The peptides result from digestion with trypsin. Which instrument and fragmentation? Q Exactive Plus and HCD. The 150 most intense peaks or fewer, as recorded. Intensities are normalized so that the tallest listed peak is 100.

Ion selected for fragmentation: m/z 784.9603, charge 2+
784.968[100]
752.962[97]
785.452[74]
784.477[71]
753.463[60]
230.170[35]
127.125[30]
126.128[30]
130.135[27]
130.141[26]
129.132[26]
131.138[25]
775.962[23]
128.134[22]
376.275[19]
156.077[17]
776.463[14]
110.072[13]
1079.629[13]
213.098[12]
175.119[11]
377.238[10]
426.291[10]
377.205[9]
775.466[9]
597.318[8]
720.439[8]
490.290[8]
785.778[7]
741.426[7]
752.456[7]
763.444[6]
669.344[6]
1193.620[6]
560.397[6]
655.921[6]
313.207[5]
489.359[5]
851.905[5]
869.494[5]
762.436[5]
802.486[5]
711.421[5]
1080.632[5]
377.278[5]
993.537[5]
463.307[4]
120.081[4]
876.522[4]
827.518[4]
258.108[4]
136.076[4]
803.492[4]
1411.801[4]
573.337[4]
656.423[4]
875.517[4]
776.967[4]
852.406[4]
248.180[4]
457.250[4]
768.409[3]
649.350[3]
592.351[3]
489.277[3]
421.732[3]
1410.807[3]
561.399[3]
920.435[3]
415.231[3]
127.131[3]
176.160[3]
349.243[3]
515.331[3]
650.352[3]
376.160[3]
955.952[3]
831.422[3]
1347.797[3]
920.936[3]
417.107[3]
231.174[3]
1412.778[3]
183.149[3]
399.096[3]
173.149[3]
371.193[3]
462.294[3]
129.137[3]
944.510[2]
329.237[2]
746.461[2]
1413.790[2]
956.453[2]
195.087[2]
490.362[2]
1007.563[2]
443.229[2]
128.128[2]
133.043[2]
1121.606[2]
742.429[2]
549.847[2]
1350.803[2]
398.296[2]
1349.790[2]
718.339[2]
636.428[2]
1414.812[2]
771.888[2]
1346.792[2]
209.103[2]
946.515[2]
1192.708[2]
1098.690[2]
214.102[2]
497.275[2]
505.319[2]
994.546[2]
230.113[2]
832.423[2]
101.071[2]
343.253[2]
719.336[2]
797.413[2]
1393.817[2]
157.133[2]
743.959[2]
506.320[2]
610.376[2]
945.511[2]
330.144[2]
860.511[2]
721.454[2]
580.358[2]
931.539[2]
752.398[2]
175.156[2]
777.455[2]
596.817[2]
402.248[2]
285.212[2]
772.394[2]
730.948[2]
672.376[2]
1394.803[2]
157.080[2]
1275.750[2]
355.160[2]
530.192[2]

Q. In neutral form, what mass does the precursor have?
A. 1567.906 Da, from (m/z − 1.00728) × 2.

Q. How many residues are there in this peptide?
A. Number of residues: 10.

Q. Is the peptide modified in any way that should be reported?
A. Yes. To be listed: a TMT 6/10/11-plex tag on the N-terminus, oxidation on M1 and a TMT 6/10/11-plex tag on K10.

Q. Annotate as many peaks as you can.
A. F immonium (120.081), reporter (126.128), reporter (127.125), reporter (127.131), reporter (128.128), reporter (128.134), reporter (129.132), reporter (129.137), reporter (130.135), reporter (130.141), reporter (131.138), cleaved tag (230.170), cleaved tag+i (231.174), y1 (376.275), b1 (377.205), y1+i (377.278), b2-64 (426.291), a2 (462.294), y2 (463.307), b2 (490.290), y3 (610.376), b4-64 (636.428), y4 (711.421), precursor-64^2 (752.962), precursor-64^2+i (753.463), precursor-18^2 (775.962), precursor-18^2+i (776.463), precursor-18^2+2i (776.967), y6 (869.494), y8 (1079.629), y8+i (1080.632), y9 (1192.708)

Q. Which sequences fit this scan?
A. (+229.16)-M(+15.99)LPIGTTFSK(+229.16)
Probability: 99%
Probably mixed in: (+229.16)-EAC(+57.02)QLLISGC(+57.02)GEPLSEK(+229.16) (3+), giving y2 (505.319), y3 (592.351), b4 (718.339), y5 (802.486), b5 (831.422), b6 (944.510)